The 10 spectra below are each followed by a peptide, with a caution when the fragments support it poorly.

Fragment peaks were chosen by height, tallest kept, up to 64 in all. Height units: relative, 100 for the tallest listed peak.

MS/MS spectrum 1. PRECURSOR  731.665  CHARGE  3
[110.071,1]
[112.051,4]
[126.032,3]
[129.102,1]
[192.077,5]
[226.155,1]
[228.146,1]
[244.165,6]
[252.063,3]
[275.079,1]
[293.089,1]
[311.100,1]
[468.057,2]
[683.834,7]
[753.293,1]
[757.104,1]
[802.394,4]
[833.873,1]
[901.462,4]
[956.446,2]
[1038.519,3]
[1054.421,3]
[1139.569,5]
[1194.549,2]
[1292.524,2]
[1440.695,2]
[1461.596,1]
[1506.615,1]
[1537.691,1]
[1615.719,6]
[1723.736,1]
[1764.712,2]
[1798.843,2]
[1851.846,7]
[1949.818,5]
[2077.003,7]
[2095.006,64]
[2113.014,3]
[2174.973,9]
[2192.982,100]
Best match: RAS[Phospho]VGSDVSDTHVDEEGKPK
Probability: 75%
Competing matches: RASVGS[Phospho]DVSDTHVDEEGKPK (20%)
Too few site-determining ions to place the modification firmly.
Interpreted peaks (top candidate):
  110.071 Imm-H
  129.102 y1-H2O
  226.155 y2-H2O
  228.146 b2
  244.165 y2
  753.293 b7
  802.394 y7
  833.873 b16-H3PO4 2+
  901.462 y8
  956.446 b10-H3PO4
  1038.519 y9
  1054.421 b10
  1139.569 y10
  1194.549 b12-H3PO4
  1292.524 b12
  1440.695 y13
  1506.615 b14
  1537.691 b15-H3PO4
  1723.736 b17-H3PO4
  1764.712 b16
  1798.843 y17
  1851.846 b18-H3PO4
  1949.818 b18
  2192.982 precursor

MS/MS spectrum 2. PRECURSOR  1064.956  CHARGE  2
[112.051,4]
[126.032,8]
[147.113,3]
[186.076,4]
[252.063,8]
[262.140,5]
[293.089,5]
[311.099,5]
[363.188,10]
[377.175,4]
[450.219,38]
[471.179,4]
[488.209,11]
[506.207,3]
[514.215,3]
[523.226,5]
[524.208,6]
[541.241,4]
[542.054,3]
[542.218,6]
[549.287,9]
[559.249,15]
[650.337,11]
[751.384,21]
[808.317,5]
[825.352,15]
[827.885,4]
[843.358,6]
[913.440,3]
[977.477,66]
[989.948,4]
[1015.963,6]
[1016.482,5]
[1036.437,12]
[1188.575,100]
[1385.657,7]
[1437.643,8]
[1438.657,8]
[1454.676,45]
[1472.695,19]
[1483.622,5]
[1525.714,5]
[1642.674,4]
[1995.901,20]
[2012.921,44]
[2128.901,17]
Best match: STGNQASS[Phospho]QPNPETTVSTDK
Probability: 95%
Monoisotopic mass: 2127.8958 Da | Matched intensity: 60% | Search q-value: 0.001
Interpreted peaks:
  147.113 y1
  262.140 y2
  363.188 y3
  450.219 y4
  471.179 b5-NH3
  488.209 b5
  541.241 b6-H2O
  542.218 b6-NH3
  549.287 y5
  559.249 b6
  650.337 y6
  751.384 y7
  843.358 b9-H3PO4
  977.477 y9
  1015.963 precursor-H3PO4 2+
  1188.575 y11
  1385.657 y13-H3PO4
  1472.695 y14-H3PO4
  1483.622 y13
  2128.901 precursor

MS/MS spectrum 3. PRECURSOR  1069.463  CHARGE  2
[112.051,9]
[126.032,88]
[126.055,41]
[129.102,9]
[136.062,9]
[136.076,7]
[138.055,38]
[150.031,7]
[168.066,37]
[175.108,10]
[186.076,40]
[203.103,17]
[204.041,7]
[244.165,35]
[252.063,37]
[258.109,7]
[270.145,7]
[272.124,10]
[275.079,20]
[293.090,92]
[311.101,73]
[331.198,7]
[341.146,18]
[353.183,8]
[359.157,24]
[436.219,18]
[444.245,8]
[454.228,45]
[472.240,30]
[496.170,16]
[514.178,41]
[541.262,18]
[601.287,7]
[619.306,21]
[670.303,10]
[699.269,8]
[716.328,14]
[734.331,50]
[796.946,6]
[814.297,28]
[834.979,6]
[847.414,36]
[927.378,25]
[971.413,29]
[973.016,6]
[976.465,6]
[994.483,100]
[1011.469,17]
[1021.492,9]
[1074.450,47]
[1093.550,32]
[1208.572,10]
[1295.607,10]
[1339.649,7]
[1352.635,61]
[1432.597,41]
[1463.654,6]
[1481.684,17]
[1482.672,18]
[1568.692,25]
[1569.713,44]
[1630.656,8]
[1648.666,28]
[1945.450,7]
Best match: TTSS[Phospho]LSEGSDVFIDSNSSPK
Probability: 45%
Competing matches: TTS[Phospho]SLSEGSDVFIDSNSSPK (40%); TTSSLS[Phospho]EGSDVFIDSNSSPK (10%)
Too few site-determining ions to place the modification firmly.
Interpreted peaks (top candidate):
  129.102 y1-H2O
  175.108 a2
  203.103 b2
  244.165 y2
  272.124 b3-H2O
  331.198 y3
  359.157 b4-H3PO4
  472.240 b5-H3PO4
  601.287 y6-H2O
  619.306 y6
  716.328 y7-H2O
  734.331 y7
  847.414 y8
  976.465 y9-H2O
  994.483 y9
  1093.550 y10
  1208.572 y11
  1295.607 y12
  1352.635 y13
  1463.654 y14-H2O
  1481.684 y14
  1568.692 y15

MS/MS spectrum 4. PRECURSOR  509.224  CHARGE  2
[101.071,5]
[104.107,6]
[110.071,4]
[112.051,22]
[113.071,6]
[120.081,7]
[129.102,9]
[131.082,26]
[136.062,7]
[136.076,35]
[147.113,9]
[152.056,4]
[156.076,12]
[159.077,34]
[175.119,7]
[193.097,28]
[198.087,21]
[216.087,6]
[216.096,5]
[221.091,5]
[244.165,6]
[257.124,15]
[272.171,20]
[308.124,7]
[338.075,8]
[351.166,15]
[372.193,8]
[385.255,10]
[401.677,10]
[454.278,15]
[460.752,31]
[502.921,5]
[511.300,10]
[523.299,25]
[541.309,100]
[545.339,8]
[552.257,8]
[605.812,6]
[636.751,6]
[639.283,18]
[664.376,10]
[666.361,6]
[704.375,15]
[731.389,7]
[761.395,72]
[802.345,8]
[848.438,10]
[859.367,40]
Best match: ASGYSS[Phospho]LPR
Probability: 98%
Monoisotopic mass: 1016.4328 Da | Matched intensity: 64% | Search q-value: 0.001
Interpreted peaks:
  131.082 a2
  136.076 Imm-Y
  159.077 b2
  175.119 y1
  193.097 internal GY-CO
  198.087 b3-H2O
  216.096 b3
  221.091 internal GY
  272.171 y2
  308.124 internal SGY
  385.255 y3
  401.677 y6 2+
  454.278 y4-H3PO4
  541.309 y5-H3PO4
  552.257 y4
  639.283 y5
  704.375 y6-H3PO4
  761.395 y7-H3PO4
  802.345 y6
  859.367 y7

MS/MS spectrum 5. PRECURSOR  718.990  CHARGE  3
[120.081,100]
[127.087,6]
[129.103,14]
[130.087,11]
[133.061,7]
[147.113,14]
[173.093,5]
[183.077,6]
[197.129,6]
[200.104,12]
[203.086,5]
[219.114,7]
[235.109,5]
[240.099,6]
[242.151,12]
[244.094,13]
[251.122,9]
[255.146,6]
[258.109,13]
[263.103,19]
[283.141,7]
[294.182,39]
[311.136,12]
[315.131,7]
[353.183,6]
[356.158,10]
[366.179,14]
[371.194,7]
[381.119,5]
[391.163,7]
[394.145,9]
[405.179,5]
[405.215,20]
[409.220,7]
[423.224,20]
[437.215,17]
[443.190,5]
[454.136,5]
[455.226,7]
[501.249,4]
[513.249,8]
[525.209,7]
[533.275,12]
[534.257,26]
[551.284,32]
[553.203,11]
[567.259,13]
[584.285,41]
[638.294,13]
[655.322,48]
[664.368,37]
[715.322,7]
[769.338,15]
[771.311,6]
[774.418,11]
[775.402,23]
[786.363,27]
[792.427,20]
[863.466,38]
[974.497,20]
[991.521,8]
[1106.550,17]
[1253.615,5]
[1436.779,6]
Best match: ATS[Phospho]NVFAMFDQAQIQEFK
Probability: 90%
Competing matches: AT[Phospho]SNVFAMFDQAQIQEFK (5%)
Too few site-determining ions to place the modification firmly.
Monoisotopic mass: 2153.9493 Da | Matched intensity: 70% | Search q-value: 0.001
Interpreted peaks (top candidate):
  120.081 Imm-F
  129.103 y1-H2O
  130.087 y1-NH3
  147.113 y1
  173.093 b2
  200.104 internal QA
  203.086 internal AM
  219.114 internal FA
  235.109 internal FD-CO
  240.099 internal QE-H2O
  242.151 internal QI
  244.094 internal DQ
  258.109 internal QE
  263.103 internal FD
  294.182 y2
  315.131 internal DQA
  353.183 internal IQE-H2O
  356.158 b4-H3PO4
  371.194 internal IQE
  381.119 internal S[Phospho]NV
  391.163 internal FDQ
  394.145 internal MFD
  405.179 internal QEF
  405.215 y3-H2O
  423.224 y3
  443.190 internal DQAQ
  454.136 b4
  455.226 b5-H3PO4
  525.209 a5
  533.275 y4-H2O
  534.257 y4-NH3
  551.284 y4
  553.203 b5
  664.368 y5
  771.311 b7
  774.418 y6-H2O
  775.402 y6-NH3
  792.427 y6
  863.466 y7
  974.497 y8-NH3
  991.521 y8
  1106.550 y9
  1253.615 y10

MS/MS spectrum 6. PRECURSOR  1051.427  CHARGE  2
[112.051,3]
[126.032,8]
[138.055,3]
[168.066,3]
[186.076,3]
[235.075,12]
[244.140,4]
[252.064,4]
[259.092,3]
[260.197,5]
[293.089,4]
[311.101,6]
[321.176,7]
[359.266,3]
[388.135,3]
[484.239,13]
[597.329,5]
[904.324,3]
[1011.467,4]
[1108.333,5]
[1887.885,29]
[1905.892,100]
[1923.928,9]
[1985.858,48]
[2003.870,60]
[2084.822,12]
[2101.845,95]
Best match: RSS[Phospho]SS[Phospho]ENAETSENGFVLK
Probability: 15%
Competing matches: RSS[Phospho]S[Phospho]SENAETSENGFVLK (15%); RSSS[Phospho]S[Phospho]ENAETSENGFVLK (15%)
Too few site-determining ions to place the modification firmly.
Interpreted peaks (top candidate):
  244.140 b2
  260.197 y2
  359.266 y3
  1108.333 b9
  2101.845 precursor

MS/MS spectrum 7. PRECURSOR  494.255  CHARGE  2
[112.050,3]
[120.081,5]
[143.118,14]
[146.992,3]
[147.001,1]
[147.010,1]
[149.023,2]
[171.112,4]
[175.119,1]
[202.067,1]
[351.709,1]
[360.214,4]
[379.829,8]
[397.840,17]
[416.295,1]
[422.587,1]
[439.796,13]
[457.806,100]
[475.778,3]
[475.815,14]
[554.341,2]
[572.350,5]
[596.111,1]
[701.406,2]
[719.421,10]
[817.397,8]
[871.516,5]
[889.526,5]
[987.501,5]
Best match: GIFS[Phospho]SLKR
Probability: 50%
Competing matches: GIFSS[Phospho]LKR (45%)
Too few site-determining ions to place the modification firmly.
Interpreted peaks (top candidate):
  120.081 Imm-F
  143.118 a2
  171.112 b2
  175.119 y1
  360.214 y6-H3PO4 2+
  416.295 y3
  572.350 y5-H3PO4
  719.421 y6-H3PO4
  817.397 y6
  987.501 precursor

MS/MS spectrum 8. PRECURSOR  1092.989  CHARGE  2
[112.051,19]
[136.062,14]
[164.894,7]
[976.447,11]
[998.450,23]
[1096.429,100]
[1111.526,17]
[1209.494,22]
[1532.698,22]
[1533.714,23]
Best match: DSYSEAPLILPSS[Phospho]PTEDAGR
Probability: 40%
Competing matches: DSYSEAPLILPS[Phospho]SPTEDAGR (10%); DSYSEAPLILPSSPT[Phospho]EDAGR (5%)
Too few site-determining ions to place the modification firmly.
Interpreted peaks (top candidate):
  976.447 b9
  998.450 y10-H3PO4
  1096.429 y10
  1111.526 y11-H3PO4
  1209.494 y11

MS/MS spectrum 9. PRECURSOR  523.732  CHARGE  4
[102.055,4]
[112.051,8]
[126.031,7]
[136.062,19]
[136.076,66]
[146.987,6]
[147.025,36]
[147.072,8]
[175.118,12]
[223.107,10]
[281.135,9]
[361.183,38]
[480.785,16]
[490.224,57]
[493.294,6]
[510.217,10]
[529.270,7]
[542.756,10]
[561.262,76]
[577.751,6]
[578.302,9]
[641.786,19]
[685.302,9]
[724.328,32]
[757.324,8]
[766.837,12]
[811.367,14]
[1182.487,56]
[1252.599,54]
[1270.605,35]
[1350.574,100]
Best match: RSSRPHS[Phospho]MYVSYAEGER
Probability: 35%
Competing matches: RS[Phospho]SRPHSMYVSYAEGER (30%); RSS[Phospho]RPHSMYVSYAEGER (30%)
Too few site-determining ions to place the modification firmly.
Interpreted peaks (top candidate):
  102.055 Imm-E
  136.076 Imm-Y
  175.118 y1
  281.135 y5 2+
  361.183 y3
  490.224 y4
  510.217 b8 2+
  542.756 b9-H3PO4 2+
  561.262 y5
  724.328 y6
  757.324 b12-H2O 2+
  811.367 y7
  1182.487 b9
  1270.605 b11-H3PO4
  1350.574 b11-H2O

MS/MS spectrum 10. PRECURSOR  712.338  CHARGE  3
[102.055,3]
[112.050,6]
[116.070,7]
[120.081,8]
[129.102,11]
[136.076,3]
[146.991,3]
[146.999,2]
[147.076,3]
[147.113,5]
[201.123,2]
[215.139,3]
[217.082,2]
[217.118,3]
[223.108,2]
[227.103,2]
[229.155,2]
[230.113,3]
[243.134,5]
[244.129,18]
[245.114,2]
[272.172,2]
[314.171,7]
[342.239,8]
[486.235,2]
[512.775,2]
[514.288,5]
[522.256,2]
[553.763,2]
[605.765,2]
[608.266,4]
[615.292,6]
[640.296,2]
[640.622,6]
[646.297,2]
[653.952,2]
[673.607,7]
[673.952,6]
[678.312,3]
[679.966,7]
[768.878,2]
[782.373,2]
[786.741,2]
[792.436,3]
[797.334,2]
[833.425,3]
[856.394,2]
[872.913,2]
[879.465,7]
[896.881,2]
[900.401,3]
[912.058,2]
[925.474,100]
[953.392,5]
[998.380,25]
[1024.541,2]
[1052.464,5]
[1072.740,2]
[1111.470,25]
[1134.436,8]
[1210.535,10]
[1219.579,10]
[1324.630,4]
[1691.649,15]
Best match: RSSLES[Phospho]EELVPELHSSQK
Probability: 25%
Competing matches: RS[Phospho]SLESEELVPELHSSQK (15%); RSS[Phospho]LESEELVPELHSSQK (15%)
Too few site-determining ions to place the modification firmly.
Interpreted peaks (top candidate):
  102.055 Imm-E
  129.102 y1-H2O
  147.113 y1
  201.123 internal SL
  215.139 internal LE-CO
  227.103 internal PE
  243.134 internal LE
  512.775 y9 2+
  605.765 b10 2+
  900.401 b8-H3PO4
  925.474 y8
  998.380 b8
  1024.541 y9
  1111.470 b9
  1210.535 b10

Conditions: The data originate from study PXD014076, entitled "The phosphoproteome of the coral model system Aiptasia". Taxonomy: Exaiptasia diaphana. Phosphoproteomics of the sea anemone Aiptasia comparing aposymbiotic (symbiont-free) and symbiotic anemones. Peptides were produced with trypsin as the protease. The software merged each recognised isotope cluster into one peak at charge 1.